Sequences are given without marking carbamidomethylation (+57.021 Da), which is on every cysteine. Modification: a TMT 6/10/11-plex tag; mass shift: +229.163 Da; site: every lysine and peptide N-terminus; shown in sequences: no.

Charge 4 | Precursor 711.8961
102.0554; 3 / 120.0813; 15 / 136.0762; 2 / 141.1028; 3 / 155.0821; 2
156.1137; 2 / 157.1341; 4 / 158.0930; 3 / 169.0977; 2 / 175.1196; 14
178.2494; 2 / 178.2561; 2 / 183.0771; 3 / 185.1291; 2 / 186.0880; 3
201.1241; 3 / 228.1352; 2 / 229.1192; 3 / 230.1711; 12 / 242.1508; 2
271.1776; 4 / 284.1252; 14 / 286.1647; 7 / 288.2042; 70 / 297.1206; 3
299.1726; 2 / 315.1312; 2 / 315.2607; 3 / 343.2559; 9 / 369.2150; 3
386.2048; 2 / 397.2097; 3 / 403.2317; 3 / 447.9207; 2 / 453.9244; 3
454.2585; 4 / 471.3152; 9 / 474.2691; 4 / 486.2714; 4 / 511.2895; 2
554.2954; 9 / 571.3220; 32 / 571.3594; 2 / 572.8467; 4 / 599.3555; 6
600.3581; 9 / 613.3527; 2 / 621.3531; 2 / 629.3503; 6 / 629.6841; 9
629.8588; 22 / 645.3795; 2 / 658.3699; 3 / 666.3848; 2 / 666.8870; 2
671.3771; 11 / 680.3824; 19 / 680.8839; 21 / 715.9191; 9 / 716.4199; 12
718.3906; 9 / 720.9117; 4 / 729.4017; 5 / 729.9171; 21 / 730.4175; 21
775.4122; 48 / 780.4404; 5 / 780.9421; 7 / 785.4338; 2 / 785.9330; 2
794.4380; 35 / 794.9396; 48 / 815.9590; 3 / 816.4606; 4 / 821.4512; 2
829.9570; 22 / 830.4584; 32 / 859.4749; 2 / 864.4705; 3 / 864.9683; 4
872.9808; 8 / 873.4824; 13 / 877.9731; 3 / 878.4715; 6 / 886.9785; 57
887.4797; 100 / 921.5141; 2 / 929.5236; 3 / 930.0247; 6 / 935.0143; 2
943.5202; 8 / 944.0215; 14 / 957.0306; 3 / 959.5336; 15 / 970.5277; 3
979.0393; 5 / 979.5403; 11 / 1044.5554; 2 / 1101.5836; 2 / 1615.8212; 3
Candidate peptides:
1) LQEEGKDTVEANLALGFPADLR | 0.99
Protein match: Riboflavin biosynthesis protein RibBA (ribBA, B8FXB5)
Protein positions: 311-332
Species: Desulfitobacterium hafniense
Precursor neutral mass: 2843.555 Da
Marked peaks: y1 175.12, y2 288.20, y3 403.23, y4 474.27, y5 571.32, y5^2 286.16, y6 718.39, y7 775.41, y9 959.53, y12^2 629.35, b1 343.26, b2 471.32, b3 600.36, b4 729.40, b7^2 629.86, b8^2 680.38, b9^2 729.92, b10^2 794.44, b11^2 829.96, b12^2 886.98, b13^2 943.52, b14^2 979.04, y1-17 158.09, y2-17 271.18, y3-17 386.20, y5-17 554.30, b8-18^2 671.38, b9-18^2 720.91, b10-18^2 785.43, b11-17^2 821.45, b12-18^2 877.97, b12-17^2 878.47, b13-17^2 935.01, b14-17^2 970.53, a1 315.26, int PA-28 141.10, int LA-28 157.13, int PA 169.10, int LA 185.13, int AN 186.09, int TV 201.12, int NL 228.14, int VE 229.12, int ALG 242.15, int PAD 284.13, int EAN-18 297.12, int ANL 299.17, int EAN 315.13, int PADL 397.21, immonium E 102.06, immonium F 120.08, tag ion 230.17, b8^2 isotope 680.88, b9^2 isotope 730.42, b10-18^2 isotope 785.93, b10^2 isotope 794.94, b11^2 isotope 830.46, b12^2 isotope 887.48, b13^2 isotope 944.02, b14^2 isotope 979.54

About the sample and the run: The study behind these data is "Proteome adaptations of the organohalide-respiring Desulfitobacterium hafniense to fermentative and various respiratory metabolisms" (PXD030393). Sample: Desulfitobacterium hafniense DCB-2. Sample conditions: strain: DCB-2; material: cells; extract: OFF-Gel peptide fraction; fraction: 01. Proteolytic enzyme: trypsin. These are HCD spectra acquired on Orbitrap Fusion Lumos.